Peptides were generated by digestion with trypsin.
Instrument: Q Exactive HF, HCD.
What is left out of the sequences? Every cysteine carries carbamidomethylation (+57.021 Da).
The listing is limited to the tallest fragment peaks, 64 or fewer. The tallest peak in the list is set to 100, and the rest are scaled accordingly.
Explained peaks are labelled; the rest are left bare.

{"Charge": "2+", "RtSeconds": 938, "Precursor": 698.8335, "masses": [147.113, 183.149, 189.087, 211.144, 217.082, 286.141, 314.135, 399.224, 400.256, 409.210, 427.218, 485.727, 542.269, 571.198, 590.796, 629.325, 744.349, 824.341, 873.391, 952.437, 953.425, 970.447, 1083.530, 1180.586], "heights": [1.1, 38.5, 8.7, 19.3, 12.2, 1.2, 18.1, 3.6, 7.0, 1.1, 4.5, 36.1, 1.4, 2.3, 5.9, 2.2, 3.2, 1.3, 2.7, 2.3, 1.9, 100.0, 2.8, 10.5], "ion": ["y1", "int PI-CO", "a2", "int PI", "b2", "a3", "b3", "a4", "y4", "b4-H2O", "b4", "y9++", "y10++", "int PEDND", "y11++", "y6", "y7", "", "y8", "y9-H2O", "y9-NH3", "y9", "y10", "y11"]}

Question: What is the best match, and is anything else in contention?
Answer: SEPIPEDNDGPVK
Probability: 0.99

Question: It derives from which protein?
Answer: Protein disulfide-isomerase (SMAX5B_005084, A0A2U9BVT4), residues 356 to 368 (not unique: other genes encoding it, 1).

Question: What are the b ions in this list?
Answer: b2, b3 and b4.